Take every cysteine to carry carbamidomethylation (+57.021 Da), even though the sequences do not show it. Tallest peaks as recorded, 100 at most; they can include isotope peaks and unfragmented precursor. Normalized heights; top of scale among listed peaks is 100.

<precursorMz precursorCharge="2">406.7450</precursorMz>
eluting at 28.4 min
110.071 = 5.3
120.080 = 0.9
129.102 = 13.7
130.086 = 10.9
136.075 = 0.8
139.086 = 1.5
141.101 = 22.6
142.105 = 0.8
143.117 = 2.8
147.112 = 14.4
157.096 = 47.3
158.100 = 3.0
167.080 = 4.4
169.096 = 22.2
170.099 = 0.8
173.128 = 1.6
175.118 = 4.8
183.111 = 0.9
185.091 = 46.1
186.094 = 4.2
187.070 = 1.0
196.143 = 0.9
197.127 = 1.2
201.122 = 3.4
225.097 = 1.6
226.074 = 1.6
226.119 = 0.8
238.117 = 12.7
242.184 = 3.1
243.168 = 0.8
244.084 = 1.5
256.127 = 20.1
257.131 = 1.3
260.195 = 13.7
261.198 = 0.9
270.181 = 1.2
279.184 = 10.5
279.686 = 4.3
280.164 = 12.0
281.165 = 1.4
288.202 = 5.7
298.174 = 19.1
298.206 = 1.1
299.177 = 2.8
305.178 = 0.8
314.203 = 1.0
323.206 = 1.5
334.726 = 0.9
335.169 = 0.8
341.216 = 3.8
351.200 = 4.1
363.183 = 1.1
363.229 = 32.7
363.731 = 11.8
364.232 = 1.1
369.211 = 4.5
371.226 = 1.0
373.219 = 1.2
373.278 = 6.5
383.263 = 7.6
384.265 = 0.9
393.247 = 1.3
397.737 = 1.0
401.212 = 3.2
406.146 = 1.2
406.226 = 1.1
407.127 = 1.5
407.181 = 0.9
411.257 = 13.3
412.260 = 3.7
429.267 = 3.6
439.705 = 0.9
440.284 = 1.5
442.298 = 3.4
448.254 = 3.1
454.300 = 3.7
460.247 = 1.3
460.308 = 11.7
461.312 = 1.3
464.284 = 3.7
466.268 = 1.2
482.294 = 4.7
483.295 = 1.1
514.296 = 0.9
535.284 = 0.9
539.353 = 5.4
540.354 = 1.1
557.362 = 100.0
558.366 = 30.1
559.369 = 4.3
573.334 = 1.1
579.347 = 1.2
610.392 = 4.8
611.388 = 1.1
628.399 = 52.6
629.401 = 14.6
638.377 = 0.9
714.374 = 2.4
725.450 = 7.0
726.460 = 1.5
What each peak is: 147.11 y1 +K | 260.20 y2 +L | 373.28 y3 +I | 460.31 y4 +S | 557.36 y5 +P | 279.18 y5++ | 628.40 y6 +A | 725.45 y7 +P | 363.23 y7++ | 185.09 b2 +SP | 256.13 b3 +A | 129.10 y1-H2O | 130.09 y1-NH3 | 242.18 y2-H2O | 243.17 y2-NH3 | 442.30 y4-H2O | 539.35 y5-H2O | 270.18 y5-H2O++ | 610.39 y6-H2O | 167.08 b2-H2O | 238.12 b3-H2O | 335.17 b4-H2O | 535.28 b6-H2O | 157.10 a2 | 397.74 parent-H2O++ | 141.10 int(PA-CO) | 169.10 int(PA) | 173.13 int(SI-CO) | 183.11 int(SI-H2O) | 201.12 int(SI) | 280.16 int(PSI-H2O) | 298.17 int(PSI) | 314.20 int(SIL) | 369.21 int(APSI) | 411.26 int(PSIL) | 579.35 int(PAPSIL) | 142.11 int(PA-CO) isotope | 158.10 a2 isotope | 170.10 int(PA) isotope | 186.09 b2 isotope | 257.13 b3 isotope | 261.20 y2 isotope | 279.69 y5++ isotope | 281.17 int(PSI-H2O) isotope | 299.18 int(PSI) isotope | 363.73 y7++ isotope | 364.23 y7++ 2nd isotope | 412.26 int(PSIL) isotope | 461.31 y4 isotope | 540.35 y5-H2O isotope | 558.37 y5 isotope | 559.37 y5 2nd isotope | 629.40 y6 isotope | 726.46 y7 isotope
Interpretation: SPAPSILK 99%
Mods: none
Calculated monoisotopic mass: 811.4804 Da
Precursor mass error: -6.0 ppm
Intensity explained: 87%
Protein's organism: Homo sapiens
Measured neutral mass: 811.475 Da
Order taken from the database: none

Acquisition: This sample is of Homo sapiens origin. Proteolysis was carried out with trypsin. The peptide ions were fragmented by HCD.